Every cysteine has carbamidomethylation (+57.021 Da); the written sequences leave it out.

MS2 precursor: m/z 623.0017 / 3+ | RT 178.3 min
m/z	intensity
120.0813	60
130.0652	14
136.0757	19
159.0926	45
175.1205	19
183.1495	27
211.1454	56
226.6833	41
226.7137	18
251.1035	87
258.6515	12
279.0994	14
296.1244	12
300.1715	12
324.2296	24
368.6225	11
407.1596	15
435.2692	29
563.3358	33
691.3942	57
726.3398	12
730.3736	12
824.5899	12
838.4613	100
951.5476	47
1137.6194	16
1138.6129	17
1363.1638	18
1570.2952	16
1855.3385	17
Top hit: DYQPLLWIFQQLFR
Confidence in the match: 99%
Modified residues: none | Formula: C92H131N21O21 | Precursor mass error: +0.2 ppm | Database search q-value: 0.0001 | From protein: pre-rRNA 2'-O-ribose RNA methyltransferase FTSJ3 (FTSJ3, Q8IY81) | Observed mass: 1865.983 Da | Order not shown by the fragments: D1-Y2, P4-L6, L12-F13
Peaks accounted for: y6 (838.4613), a2 (251.1035), immonium F (120.0813), y5 (691.3942), internal PL (211.1454), y7 (951.5476), immonium W (159.0926), y4 (563.3358), y3 (435.2692), internal PL-CO (183.1495), internal PLL (324.2296), y1 (175.1205), immonium Y (136.0757), y8 M+1 (1138.6129), y8 (1137.6194), b3 (407.1596), b2 (279.0994), internal LW (300.1715), b6 (730.3736)

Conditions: The sample was taken from Homo sapiens. Sample conditions: strain: HEK293T; material: nuclear extract; extract: pull-down with biotinylated G4-containing core promoter DNA; treatment: vehicle (DMSO). Digestion protease: trypsin. Instrument and fragmentation method: Orbitrap Exploris 480, HCD.